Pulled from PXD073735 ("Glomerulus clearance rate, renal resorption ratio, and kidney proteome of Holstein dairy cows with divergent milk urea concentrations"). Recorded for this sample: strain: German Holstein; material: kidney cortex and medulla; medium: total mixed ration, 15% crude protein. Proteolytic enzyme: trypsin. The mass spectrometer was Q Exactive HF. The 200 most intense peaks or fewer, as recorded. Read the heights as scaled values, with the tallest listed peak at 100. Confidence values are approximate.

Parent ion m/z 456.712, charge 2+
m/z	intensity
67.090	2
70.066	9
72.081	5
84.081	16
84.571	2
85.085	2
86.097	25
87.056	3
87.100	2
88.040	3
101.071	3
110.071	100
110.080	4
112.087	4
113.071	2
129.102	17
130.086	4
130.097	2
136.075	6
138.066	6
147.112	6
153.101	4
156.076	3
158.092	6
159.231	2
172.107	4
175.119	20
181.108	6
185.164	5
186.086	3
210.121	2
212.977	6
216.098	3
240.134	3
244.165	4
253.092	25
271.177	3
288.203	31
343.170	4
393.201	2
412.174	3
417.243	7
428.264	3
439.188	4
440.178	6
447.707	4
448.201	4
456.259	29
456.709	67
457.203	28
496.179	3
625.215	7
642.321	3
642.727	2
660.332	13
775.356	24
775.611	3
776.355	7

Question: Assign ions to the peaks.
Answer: immonium H = 110.07, prec^2 = 456.71, y2 = 288.20, b2 = 253.09, immonium L/I = 86.10, y6 = 775.36, y1 = 175.12, y5 = 660.33, b5 = 625.22, y6 isotope = 776.36, y3 = 417.24, y1-NH3 = 158.09, prec-NH3^2 = 448.20, prec-H2O^2 = 447.71, immonium R-NH3 = 112.09, b4 = 496.18, immonium Q = 101.07, immonium D = 88.04, y2-NH3 = 271.18, y5-H2O = 642.32, immonium L/I isotope = 87.10

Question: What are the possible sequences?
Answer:
  HDQDEIR (confidence 95%)

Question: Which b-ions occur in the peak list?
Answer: b2, b4 and b5.

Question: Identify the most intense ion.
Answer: m/z 110.071 represents immonium H, namely the immonium ion of histidine.

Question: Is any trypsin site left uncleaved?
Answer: No, none.